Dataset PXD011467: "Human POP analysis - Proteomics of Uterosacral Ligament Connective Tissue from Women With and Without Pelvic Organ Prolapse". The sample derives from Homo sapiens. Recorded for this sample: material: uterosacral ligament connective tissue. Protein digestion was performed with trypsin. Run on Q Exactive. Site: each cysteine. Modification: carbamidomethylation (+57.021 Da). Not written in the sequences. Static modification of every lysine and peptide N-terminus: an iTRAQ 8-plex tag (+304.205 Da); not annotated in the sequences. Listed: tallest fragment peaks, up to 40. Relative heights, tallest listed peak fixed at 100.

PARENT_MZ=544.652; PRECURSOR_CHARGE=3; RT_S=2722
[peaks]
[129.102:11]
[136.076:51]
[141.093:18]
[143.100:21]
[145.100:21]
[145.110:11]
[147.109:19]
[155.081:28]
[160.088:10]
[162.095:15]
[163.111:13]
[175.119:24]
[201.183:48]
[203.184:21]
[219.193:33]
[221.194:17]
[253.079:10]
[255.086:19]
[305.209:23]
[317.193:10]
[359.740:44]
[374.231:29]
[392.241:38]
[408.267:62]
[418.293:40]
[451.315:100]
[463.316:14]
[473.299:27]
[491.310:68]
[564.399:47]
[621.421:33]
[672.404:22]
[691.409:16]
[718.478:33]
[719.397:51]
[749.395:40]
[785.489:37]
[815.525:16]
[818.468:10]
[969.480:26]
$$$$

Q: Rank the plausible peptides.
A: LSEDYGVLK
Estimated confidence: 99%
Other possibilities: none

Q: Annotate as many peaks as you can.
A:
136.076  imm. Y
305.209  tag ion
418.293  b1
451.315  y1
564.399  y2
749.395  b4
969.480  b6
Likely also present: SVPMVPPGIK, 3+, precursor 545.00. Ions: b2 491.310, y3 621.421, y4 718.478, y5 815.525, b5 818.468